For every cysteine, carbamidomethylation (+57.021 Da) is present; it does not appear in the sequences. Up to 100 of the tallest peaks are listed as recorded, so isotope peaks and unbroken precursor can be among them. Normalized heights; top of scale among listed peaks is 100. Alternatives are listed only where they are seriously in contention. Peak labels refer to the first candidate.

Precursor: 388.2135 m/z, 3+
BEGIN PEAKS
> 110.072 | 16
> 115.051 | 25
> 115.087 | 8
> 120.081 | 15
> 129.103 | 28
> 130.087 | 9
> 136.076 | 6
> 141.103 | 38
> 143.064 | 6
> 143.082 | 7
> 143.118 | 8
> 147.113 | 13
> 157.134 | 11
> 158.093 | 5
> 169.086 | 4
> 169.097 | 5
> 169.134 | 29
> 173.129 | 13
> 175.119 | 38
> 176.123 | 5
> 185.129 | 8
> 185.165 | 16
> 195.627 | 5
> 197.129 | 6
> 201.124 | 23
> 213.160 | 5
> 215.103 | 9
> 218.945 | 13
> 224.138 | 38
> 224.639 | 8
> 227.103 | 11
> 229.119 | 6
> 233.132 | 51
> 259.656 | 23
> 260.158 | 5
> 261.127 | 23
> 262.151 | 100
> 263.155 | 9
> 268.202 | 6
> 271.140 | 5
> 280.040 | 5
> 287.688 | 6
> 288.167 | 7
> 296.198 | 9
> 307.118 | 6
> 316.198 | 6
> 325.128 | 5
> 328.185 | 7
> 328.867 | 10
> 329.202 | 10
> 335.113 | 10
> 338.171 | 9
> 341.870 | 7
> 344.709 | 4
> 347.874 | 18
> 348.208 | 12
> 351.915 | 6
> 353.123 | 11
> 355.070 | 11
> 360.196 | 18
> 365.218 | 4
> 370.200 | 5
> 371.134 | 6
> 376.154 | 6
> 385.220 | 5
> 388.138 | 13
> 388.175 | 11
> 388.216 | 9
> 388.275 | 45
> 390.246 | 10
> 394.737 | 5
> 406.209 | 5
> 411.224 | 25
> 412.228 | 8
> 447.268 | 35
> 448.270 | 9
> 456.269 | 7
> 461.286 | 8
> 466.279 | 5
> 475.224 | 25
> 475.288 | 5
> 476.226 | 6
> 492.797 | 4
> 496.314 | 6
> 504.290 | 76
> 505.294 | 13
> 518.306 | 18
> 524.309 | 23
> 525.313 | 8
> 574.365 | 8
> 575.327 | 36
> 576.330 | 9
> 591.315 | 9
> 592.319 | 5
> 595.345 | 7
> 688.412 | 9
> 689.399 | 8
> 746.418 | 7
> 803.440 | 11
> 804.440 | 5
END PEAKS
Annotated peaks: 175.119 [y1] | 262.151 [y2] | 504.290 [y3] | 575.327 [y4] | 288.167 [y4²⁺] | 688.412 [y5] | 344.709 [y5²⁺] | 803.440 [y6] | 261.127 [b2] | 360.196 [b3] | 475.224 [b4] | 158.093 [y1-NH3] | 197.129 [b2-CH4SO] | 296.198 [b3-CH4SO] | 411.224 [b4-CH4SO] | 524.309 [b5-CH4SO] | 595.345 [b6-CH4SO] | 233.132 [a2] | 388.216 [prec³⁺] | 328.185 [int(LVD)] | 176.123 [y1 isotope] | 263.155 [y2 isotope] | 412.228 [b4-CH4SO isotope] | 476.226 [b4 isotope] | 505.294 [y3 isotope] | 525.313 [b5-CH4SO isotope] | 576.330 [y4 isotope] | 804.440 [y6 isotope]
ID: M(+15.99)LVDLAK(+114.04)SR
Confidence: 0.99
PTMs: oxidation on M1 and a diglycine remnant of ubiquitin on K7; Error: +0.9 ppm; Explained intensity: 41%; Protein: Glucose-6-phosphate isomerase (GPI, P06744); Species: Homo sapiens; Measured neutral mass: 1161.619 Da; Order taken from the database: M1-L2

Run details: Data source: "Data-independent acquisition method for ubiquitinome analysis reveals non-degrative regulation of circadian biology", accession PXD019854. The material is from Homo sapiens. Recorded for this sample: strain: U2OS; material: cells; treatment: MG132 (proteasome inhibitor); dose: 10 µM; time: 4 h; medium: DMEM with 10% fetal bovine serum; extract: diGly (K-ε-GG) antibody enrichment; fraction: pool P2. Proteolysis was carried out with trypsin. These are HCD spectra acquired on Q Exactive.